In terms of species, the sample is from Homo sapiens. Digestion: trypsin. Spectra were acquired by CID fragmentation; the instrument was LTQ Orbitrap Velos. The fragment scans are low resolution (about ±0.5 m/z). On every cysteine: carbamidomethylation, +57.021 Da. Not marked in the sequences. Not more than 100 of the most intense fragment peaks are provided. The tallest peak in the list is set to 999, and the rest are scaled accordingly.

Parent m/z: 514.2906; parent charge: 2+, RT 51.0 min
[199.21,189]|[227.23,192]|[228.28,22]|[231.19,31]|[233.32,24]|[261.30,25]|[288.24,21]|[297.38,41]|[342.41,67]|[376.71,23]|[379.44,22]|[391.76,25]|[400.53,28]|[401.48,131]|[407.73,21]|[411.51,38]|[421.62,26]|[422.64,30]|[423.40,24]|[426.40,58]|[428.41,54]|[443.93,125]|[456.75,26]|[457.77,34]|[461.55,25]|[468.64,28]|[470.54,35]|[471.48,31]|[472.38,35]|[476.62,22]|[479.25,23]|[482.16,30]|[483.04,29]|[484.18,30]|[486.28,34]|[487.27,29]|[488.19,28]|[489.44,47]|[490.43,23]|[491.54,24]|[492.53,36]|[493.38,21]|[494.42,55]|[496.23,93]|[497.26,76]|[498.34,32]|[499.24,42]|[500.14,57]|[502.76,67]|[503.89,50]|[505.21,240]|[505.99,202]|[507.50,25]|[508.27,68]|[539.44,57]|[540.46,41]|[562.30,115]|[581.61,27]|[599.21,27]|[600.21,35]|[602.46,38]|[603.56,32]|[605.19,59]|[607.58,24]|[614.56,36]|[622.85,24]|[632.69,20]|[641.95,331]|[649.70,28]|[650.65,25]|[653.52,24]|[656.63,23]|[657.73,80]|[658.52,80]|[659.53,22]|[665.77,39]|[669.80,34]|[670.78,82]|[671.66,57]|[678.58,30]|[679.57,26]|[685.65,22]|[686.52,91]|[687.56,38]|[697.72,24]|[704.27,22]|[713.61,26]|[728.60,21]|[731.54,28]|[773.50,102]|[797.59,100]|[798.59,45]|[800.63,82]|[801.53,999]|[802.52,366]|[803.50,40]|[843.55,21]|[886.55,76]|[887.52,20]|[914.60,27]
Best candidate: LIDFLESGK[Label:13C(6)]
Posterior probability: 0.98
Modified residues: a heavy SILAC label on K9; Theoretical neutral mass: 1026.5693 Da; Mass error: -2.6 ppm; Intensity explained: 42%; Backbone bonds with an ion: 6 of 8; Protein: Probable ATP-dependent RNA helicase DDX17 (DDX17, Q92841); Location: 305-313
Marked peaks: 297.38 (y3), 426.40 (y4), 539.44 (y5), 686.52 (y6), 801.53 (y7), 401.48 (y7^2+), 914.60 (y8), 227.23 (b2), 342.41 (b3), 489.44 (b4), 602.46 (b5), 731.54 (b6), 800.63 (b7-H2O), 199.21 (a2), 505.21 (precursor-H2O^2+), 687.56 (y6 iso1), 802.52 (y7 iso1)